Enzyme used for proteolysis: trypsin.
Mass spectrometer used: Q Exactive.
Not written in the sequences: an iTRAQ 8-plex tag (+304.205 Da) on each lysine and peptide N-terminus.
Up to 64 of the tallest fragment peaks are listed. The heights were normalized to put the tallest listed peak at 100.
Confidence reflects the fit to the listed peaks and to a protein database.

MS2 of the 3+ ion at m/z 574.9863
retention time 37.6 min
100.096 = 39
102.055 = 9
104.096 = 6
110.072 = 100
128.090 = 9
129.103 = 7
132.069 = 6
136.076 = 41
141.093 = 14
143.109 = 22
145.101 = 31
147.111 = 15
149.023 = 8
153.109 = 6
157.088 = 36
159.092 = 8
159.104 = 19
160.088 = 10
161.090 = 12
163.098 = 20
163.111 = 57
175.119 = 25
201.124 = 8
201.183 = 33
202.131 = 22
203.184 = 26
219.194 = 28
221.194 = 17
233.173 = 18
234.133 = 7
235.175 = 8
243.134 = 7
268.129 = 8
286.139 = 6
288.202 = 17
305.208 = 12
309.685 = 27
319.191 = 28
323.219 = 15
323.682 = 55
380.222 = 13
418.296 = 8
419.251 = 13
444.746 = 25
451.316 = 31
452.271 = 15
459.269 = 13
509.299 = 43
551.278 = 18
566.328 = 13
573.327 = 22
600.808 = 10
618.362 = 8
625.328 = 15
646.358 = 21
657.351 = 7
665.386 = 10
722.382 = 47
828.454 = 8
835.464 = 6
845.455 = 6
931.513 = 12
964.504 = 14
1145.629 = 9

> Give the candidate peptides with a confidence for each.
FGHLEIPSTVYR, 99%

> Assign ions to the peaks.
| m/z | ion |
|---|---|
| 110.072 | immonium H |
| 323.682 | b3++ |
| 722.382 | y6 |
| 509.299 | b2 |
| 136.076 | immonium Y |
| 444.746 | b5++ |
| 175.119 | y1 |
| 646.358 | b3 |
| 625.328 | y5 |
| 964.504 | y8 |
| 380.222 | b4++ |
| 305.208 | whole tag |
| 102.055 | immonium E |
| 268.129 | internal-PST-H2O |
| 618.362 | a3 |
| 286.139 | internal-PST |
| 835.464 | y7 |

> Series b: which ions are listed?
b2, b3, b4 and b5.

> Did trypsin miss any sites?
No site was missed.

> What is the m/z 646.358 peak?
The identity of the m/z 646.358 peak is b3: the first 3 residues (FGH), charge 1+.

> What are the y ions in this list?
y1, y5, y6, y7 and y8.